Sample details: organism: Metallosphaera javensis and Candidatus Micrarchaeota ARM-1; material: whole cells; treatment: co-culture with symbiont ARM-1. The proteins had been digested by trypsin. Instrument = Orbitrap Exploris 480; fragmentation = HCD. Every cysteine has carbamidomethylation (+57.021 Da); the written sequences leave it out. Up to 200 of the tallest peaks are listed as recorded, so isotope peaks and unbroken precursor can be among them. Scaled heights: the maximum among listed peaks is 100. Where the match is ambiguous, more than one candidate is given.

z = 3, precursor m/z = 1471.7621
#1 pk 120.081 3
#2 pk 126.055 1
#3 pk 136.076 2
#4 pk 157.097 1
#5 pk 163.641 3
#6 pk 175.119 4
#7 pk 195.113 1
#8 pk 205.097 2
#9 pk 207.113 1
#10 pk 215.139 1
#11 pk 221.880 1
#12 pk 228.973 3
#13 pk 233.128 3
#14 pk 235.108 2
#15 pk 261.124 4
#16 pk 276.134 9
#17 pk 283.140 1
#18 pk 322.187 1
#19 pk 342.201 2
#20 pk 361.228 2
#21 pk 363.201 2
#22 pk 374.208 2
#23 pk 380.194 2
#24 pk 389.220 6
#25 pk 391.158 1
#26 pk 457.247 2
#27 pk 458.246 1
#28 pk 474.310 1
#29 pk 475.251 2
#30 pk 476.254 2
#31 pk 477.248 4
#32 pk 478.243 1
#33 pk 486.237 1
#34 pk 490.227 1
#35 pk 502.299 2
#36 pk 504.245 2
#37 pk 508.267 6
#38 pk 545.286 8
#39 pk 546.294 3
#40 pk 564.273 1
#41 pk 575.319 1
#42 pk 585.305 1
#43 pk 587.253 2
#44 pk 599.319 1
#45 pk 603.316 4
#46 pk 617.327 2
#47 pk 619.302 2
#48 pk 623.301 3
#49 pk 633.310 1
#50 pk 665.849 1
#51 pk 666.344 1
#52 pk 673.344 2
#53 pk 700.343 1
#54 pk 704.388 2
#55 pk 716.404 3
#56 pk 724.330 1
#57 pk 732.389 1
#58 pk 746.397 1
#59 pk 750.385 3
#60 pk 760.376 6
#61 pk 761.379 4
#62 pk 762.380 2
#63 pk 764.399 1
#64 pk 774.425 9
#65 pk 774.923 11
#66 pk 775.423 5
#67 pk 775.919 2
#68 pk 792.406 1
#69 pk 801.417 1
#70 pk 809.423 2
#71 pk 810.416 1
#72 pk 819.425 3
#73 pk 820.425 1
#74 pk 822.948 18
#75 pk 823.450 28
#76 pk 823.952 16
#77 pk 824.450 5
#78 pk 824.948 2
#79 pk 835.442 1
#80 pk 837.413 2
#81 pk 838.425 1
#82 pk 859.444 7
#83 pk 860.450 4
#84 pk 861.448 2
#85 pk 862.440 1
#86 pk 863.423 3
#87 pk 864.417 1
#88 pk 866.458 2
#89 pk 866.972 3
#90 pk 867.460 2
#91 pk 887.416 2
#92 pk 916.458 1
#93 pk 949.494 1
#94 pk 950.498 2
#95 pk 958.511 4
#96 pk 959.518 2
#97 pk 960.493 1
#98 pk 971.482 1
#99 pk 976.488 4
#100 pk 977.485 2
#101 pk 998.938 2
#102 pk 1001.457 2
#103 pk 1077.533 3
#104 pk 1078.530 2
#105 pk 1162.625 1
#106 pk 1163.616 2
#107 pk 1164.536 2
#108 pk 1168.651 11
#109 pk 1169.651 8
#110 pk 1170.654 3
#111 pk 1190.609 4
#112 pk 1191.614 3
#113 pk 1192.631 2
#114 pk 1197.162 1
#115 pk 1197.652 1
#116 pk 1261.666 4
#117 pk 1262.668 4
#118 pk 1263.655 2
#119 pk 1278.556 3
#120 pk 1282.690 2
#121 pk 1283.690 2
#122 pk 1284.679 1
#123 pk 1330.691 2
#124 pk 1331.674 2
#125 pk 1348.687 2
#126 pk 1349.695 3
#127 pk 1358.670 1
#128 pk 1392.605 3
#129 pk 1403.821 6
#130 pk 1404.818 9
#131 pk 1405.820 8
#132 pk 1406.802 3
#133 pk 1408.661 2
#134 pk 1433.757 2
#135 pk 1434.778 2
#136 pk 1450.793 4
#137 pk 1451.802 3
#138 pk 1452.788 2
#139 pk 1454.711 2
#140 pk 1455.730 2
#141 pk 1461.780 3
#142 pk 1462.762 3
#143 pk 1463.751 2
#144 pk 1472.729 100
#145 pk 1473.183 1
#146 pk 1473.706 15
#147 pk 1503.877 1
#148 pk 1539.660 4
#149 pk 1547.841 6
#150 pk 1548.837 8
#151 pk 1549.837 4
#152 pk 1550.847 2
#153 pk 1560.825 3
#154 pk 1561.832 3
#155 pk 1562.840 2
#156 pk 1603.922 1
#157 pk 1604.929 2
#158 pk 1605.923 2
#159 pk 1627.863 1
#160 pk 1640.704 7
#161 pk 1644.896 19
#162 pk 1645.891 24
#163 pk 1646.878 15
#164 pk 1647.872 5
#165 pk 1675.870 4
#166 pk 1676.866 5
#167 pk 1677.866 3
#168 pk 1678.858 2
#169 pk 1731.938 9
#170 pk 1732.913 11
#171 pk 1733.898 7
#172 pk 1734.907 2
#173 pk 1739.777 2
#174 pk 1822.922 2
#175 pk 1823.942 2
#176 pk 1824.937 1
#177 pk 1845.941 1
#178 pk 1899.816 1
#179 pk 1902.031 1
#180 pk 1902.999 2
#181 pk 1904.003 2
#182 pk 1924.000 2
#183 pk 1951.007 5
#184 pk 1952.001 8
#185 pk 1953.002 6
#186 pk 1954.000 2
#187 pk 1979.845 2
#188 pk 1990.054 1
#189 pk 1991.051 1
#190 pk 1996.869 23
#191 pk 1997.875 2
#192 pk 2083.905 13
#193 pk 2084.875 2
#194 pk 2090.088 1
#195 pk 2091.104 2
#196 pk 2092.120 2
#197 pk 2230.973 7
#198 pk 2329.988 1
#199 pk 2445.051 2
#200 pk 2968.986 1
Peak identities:
| m/z | ion |
|---|---|
| 175.119 | y1 +R |
| 545.286 | y4 +PCI |
| 673.344 | y5 +Q |
| 760.376 | y6 +S |
| 859.444 | y7 +V |
| 958.511 | y8 +V |
| 1168.651 | y10 +PL |
| 1282.690 | y11 +N |
| 1450.793 | y13 +PA |
| 1547.841 | y14 +P |
| 774.425 | y14 2+ |
| 1644.896 | y15 +P |
| 822.948 | y15 2+ |
| 1731.938 | y16 +S |
| 866.458 | y16 2+ |
| 1902.031 | y18 +GI |
| 2090.088 | y20 +TS |
| 587.253 | b4 |
| 700.343 | b5 +L |
| 976.488 | b7 +YL |
| 1077.533 | b8 +T |
| 1190.609 | b9 +I |
| 1261.666 | b10 +A |
| 1348.687 | b11 +S |
| 1461.780 | b12 +I |
| 1560.825 | b13 +V |
| 1675.870 | b14 +D |
| 1822.922 | b15 +F |
| 1951.007 | b16 +Q |
| 1433.757 | b25 2+ |
| 1627.863 | y15-NH3 |
| 1330.691 | b11-H2O |
| 1331.674 | b11-NH3 |
| 665.849 | b11-H2O 2+ |
| 666.344 | b11-NH3 2+ |
| 1162.625 | a9 |
| 1647.872 | a14 |
| 283.140 | int. PAN |
| 363.201 | int. PPPA |
| 374.208 | int. PYI |
| 380.194 | int. PPAN |
| 477.248 | int. PPPAN |
| 490.227 | int. VDFQ |
| 120.081 | imm(F) |
| 136.076 | imm(Y) |
| 546.294 | y4 isotope |
| 761.379 | y6 isotope |
| 762.380 | y6 2nd isotope |
| 774.923 | y14 2+ isotope |
| 775.423 | y14 2+ 2nd isotope |
| 775.919 | y14 2+ 3rd isotope |
| 823.450 | y15 2+ isotope |
| 823.952 | y15 2+ 2nd isotope |
| 824.450 | y15 2+ 3rd isotope |
| 860.450 | y7 isotope |
| 861.448 | y7 2nd isotope |
| 959.518 | y8 isotope |
| 977.485 | b7 isotope |
| 1078.530 | b8 isotope |
| 1169.651 | y10 isotope |
| 1170.654 | y10 2nd isotope |
| 1191.614 | b9 isotope |
| 1262.668 | b10 isotope |
| 1283.690 | y11 isotope |
| 1349.695 | b11 isotope |
| 1451.802 | y13 isotope |
| 1548.837 | y14 isotope |
| 1549.837 | y14 2nd isotope |
| 1550.847 | y14 3rd isotope |
| 1561.832 | b13 isotope |
| 1562.840 | b13 2nd isotope |
| 1645.891 | y15 isotope |
| 1676.866 | b14 isotope |
| 1677.866 | b14 2nd isotope |
| 1678.858 | b14 3rd isotope |
| 1952.001 | b16 isotope |
| 1953.002 | b16 2nd isotope |
| 1954.000 | b16 3rd isotope |
| 2091.104 | y20 isotope |
| 2092.120 | y20 2nd isotope |
Top candidate: WREDLYLTIASIVDFQPYITSGISPPPANPLVVSQPCIR [90%]
PTMs: only the fixed ones
Molecular formula: C203H314N50O58S
Calculated mass: 4412.2879 Da
Precursor mass error: -5.3 ppm
Measured neutral mass: 4412.264 Da